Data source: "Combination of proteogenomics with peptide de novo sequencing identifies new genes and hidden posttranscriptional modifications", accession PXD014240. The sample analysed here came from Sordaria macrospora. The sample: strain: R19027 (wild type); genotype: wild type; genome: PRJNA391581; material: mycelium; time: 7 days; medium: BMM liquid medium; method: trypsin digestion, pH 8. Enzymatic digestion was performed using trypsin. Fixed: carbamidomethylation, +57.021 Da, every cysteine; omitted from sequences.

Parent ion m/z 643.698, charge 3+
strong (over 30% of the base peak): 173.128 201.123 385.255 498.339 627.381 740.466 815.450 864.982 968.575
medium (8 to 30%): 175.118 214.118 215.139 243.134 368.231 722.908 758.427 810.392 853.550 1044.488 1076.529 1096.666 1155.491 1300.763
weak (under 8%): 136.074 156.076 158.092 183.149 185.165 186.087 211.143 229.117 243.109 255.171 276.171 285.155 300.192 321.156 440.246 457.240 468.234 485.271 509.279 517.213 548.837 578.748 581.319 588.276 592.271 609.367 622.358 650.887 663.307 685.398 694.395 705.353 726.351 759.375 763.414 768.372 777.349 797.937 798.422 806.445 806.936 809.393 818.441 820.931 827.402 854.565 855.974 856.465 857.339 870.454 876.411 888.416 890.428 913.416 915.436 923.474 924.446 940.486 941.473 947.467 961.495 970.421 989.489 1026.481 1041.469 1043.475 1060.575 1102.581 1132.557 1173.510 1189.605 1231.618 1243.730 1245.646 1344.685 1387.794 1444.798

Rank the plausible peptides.
#1 SLVNAGSGFKDLIEIPIR [0.99]

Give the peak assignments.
{"175.118": "y_1 +R", "385.255": "y_3 +PI", "498.339": "y_4 +I", "627.381": "y_5 +E", "740.466": "y_6 +I", "853.550": "y_7 +L", "968.575": "y_8 +D", "1096.666": "y_9 +K", "548.837": "y_9^2", "1243.730": "y_10 +F", "1300.763": "y_11 +G", "650.887": "y_11^2", "1387.794": "y_12 +S", "694.395": "y_12^2", "1444.798": "y_13 +G", "722.908": "y_13^2", "758.427": "y_14^2 +A", "815.450": "y_15^2 +N", "864.982": "y_16^2 +V", "201.123": "b_2 +SL", "300.192": "b_3 +V", "485.271": "b_5 +NA", "1076.529": "b_11", "1189.605": "b_12 +L", "158.092": "y_1-17", "368.231": "y_3-17", "609.367": "y_5-18", "685.398": "y_12-18^2", "806.445": "y_15-18^2", "806.936": "y_15-17^2", "855.974": "y_16-18^2", "856.465": "y_16-17^2", "173.128": "a_2", "183.149": "internal IP-28", "186.087": "internal NA", "211.143": "internal IP", "214.118": "internal VN", "215.139": "internal IE-28", "229.117": "internal DL", "243.109": "internal NAG", "243.134": "internal IE", "276.171": "internal FK", "285.155": "internal VNA"}

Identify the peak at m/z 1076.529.
The identity of the m/z 1076.529 peak is b_11: the first 11 residues (SLVNAGSGFKD), charge 1+.

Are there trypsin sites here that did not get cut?
Yes, 1: after K10.

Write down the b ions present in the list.
b2, b3, b5, b11 and b12.

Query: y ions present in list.
y1, y3, y4, y5, y6, y7, y8, y9, y10, y11, y12, y13, y14, y15 and y16.